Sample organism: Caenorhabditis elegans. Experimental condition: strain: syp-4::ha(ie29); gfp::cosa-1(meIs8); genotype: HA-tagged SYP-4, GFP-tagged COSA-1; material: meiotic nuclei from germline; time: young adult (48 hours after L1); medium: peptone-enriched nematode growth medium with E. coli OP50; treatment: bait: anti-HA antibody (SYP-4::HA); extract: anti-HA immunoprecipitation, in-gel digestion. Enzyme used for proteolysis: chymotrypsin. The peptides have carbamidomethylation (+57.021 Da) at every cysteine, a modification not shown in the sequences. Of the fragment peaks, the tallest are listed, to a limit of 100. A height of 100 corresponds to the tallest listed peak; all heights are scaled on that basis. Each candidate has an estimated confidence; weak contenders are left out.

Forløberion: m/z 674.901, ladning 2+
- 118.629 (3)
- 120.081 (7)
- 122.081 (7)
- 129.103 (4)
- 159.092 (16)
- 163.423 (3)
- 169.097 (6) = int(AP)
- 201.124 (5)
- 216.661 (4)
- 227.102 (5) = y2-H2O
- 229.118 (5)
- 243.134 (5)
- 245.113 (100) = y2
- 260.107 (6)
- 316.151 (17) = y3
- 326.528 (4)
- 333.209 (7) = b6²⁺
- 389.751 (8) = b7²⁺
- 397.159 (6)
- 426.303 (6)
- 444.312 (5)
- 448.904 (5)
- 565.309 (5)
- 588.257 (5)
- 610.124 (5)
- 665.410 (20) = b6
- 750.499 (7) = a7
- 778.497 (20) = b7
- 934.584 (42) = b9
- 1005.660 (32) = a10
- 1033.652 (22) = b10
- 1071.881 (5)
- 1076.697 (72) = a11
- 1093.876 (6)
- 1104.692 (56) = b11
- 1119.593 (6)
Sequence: RGLLPQIVGVAPE
Probability: 0.90
Modifications: none | Formula: C61H105N17O17 | Intensity explained: 77% | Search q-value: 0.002 | Protein: Probable calcium-binding mitochondrial carrier K02F3.2 (K02F3.2, Q21153) | Protein positions: 442-454 | Taxon: Caenorhabditis elegans | Cleavage: one end was not made by the enzyme